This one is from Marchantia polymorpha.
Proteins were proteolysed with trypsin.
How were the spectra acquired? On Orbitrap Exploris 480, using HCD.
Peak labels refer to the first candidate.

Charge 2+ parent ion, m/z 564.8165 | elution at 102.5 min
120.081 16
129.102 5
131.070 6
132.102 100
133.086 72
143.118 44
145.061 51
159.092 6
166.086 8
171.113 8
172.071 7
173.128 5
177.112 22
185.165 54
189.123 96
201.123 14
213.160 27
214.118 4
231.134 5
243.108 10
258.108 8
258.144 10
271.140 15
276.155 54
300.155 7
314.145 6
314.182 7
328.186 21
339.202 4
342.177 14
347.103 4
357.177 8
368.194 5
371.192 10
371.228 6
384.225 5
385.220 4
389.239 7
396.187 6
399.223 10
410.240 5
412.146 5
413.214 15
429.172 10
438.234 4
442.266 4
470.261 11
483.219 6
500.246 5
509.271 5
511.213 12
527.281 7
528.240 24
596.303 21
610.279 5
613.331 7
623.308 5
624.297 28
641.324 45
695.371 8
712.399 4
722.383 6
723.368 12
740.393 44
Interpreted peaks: y1 132.102, y2 189.123, y3 276.155, y4 389.239, b2 213.160, b3 328.186, b4 399.223, b5 470.261, b6 527.281, b7 641.324, b8 740.393, y2-H2O 171.113, y3-H2O 258.144, y4-H2O 371.228, y8-H2O 712.399, b6-H2O 509.271, b7-H2O 623.308, b7-NH3 624.297, b8-H2O 722.383, b8-NH3 723.368, a2 185.165, a5 442.266, a7 613.331, int. SG 145.061, int. GN 172.071, int. IS-CO 173.128, int. IS 201.123, int. NV 214.118, int. AGN 243.108, int. DAA 258.108, int. GNV 271.140, int. LDA 300.155, int. AAGN 314.145, int. AGNV 342.177, int. LDAA 371.192, int. GNVI 384.225
Call: VLDAAGNVISGL (0.99)
Modifications: none
Theoretical neutral mass: 1127.6186 Da
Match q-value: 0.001
Neutral mass: 1127.618 Da
Residues whose order the peaks leave open: V1-L2